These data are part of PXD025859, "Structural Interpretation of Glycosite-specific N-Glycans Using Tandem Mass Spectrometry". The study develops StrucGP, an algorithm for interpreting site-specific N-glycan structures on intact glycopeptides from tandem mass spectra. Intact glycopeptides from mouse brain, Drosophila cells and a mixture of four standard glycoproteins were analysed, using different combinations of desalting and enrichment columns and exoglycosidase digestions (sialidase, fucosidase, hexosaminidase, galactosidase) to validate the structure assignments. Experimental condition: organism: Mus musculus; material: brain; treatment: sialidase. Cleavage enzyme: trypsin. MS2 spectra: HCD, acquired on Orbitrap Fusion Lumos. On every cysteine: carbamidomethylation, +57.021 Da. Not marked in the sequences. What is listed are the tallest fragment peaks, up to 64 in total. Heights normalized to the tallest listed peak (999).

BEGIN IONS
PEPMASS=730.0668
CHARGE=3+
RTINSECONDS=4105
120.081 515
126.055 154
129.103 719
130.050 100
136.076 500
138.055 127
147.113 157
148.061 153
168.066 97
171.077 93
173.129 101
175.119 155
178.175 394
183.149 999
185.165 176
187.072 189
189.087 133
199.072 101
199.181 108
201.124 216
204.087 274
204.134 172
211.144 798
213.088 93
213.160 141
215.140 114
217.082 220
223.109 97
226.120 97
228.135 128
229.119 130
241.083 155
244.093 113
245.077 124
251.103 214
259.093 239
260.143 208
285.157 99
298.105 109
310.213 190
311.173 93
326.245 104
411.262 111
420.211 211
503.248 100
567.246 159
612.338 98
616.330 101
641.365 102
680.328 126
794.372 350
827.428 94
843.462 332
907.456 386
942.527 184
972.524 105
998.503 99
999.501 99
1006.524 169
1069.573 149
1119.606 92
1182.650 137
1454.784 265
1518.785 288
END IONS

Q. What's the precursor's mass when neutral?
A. 2187.179 Da, i.e. (m/z − 1.00728) × 3.

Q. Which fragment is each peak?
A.
y1 +K 147.113
y2 +G 204.134
y4 +SE 420.211
y5 +M(+15.99) 567.246
y6 +I 680.328
y7 +N 794.372
y8 +I 907.456
y9 +V 1006.524
y10 +L 1119.606
y15 1518.785
b2 +PL 211.144
b3 +V 310.213
b4 +T 411.262
b11 1069.573
b12 +L 1182.650
b13++ +V 641.365
y1-H2O 129.103
y5-CH4SO 503.248
y6-CH4SO 616.330
y8-CH4SO 843.462
y9-CH4SO 942.527
y15-CH4SO 1454.784
a2 183.149
int(LVI) 326.245

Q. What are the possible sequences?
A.
1. PLVTMKPGSGTLVINIM(+15.99)SEGK 99%